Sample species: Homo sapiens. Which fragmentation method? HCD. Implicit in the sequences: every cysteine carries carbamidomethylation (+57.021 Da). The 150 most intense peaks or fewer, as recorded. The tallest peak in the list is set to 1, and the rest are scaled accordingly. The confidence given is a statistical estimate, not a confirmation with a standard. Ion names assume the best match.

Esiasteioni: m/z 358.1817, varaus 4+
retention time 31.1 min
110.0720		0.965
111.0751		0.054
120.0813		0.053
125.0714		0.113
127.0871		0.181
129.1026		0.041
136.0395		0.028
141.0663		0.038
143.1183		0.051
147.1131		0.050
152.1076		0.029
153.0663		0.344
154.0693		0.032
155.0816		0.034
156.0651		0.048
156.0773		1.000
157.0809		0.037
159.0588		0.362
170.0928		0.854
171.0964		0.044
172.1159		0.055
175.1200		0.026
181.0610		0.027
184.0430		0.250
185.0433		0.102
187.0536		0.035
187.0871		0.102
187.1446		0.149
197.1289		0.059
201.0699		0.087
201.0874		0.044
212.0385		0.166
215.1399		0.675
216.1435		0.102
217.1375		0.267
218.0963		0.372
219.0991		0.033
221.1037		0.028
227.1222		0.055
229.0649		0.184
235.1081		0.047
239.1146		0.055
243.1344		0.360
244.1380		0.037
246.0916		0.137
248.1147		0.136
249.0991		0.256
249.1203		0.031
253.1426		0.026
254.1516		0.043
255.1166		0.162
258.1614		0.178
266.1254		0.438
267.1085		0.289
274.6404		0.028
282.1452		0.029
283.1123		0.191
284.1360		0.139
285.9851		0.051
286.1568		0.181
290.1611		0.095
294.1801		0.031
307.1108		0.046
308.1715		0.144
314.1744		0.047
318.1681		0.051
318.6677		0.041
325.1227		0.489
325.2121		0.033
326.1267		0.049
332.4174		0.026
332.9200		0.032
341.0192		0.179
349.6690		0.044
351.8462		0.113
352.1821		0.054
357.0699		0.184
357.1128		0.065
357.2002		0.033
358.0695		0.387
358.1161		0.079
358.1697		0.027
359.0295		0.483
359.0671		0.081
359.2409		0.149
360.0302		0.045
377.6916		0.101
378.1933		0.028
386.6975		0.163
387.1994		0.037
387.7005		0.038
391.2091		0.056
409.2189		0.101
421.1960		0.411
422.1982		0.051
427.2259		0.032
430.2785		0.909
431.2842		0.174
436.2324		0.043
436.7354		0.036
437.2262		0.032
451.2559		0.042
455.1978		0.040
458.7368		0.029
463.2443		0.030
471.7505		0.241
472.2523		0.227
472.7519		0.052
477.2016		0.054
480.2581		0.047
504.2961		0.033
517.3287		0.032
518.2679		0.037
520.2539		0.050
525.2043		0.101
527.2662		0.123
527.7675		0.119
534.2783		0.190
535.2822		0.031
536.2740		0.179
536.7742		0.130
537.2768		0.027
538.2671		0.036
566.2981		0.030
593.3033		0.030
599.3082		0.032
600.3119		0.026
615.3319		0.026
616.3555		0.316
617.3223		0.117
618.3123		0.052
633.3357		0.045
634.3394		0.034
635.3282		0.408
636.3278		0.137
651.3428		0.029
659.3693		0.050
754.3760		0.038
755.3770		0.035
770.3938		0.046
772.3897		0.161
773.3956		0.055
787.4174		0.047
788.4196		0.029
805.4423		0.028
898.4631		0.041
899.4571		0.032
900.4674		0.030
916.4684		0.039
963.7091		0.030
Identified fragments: 156.0773 is y1 +H; 284.1360 is y2 +Q; 421.1960 is y3 +H; 534.2783 is y4 +I; 635.3282 is y5 +T; 318.1681 is y5++; 772.3897 is y6 +H; 386.6975 is y6++; 436.2324 is y7++ +V; 471.7505 is y8++ +A; 536.2740 is y9++ +E; 246.0916 is b2 +NM; 266.1254 is y2-H2O; 267.1085 is y2-NH3; 617.3223 is y5-H2O; 754.3760 is y6-H2O; 377.6916 is y6-H2O++; 427.2259 is y7-H2O++; 527.2662 is y9-H2O++; 229.0649 is b2-NH3; 218.0963 is a2; 308.1715 is int AVH; 314.1744 is int LEA; 409.2189 is int AVHT; 480.2581 is int TIHQ; 110.0720 is imm. H; 111.0751 is imm. H 13C; 157.0809 is y1 13C; 219.0991 is a2 13C; 318.6677 is y5++ 13C; 378.1933 is y6-H2O++ 13C; 387.1994 is y6++ 13C; 422.1982 is y3 13C; 436.7354 is y7++ 13C; 472.2523 is y8++ 13C; 472.7519 is y8++ 13C2; 527.7675 is y9-H2O++ 13C; 535.2822 is y4 13C; 536.7742 is y9++ 13C; 537.2768 is y9++ 13C2; 636.3278 is y5 13C; 755.3770 is y6-H2O 13C; 773.3956 is y6 13C
Sequences that fit:
1) NMLEAVHTIHQH (99%)
Modifications: none; Calculated monoisotopic mass: 1428.6932 Da; Backbone bonds with an ion: 10 of 11; From protein: Dual specificity protein kinase TTK (TTK, P33981); Residues whose order the peaks leave open: N1-M2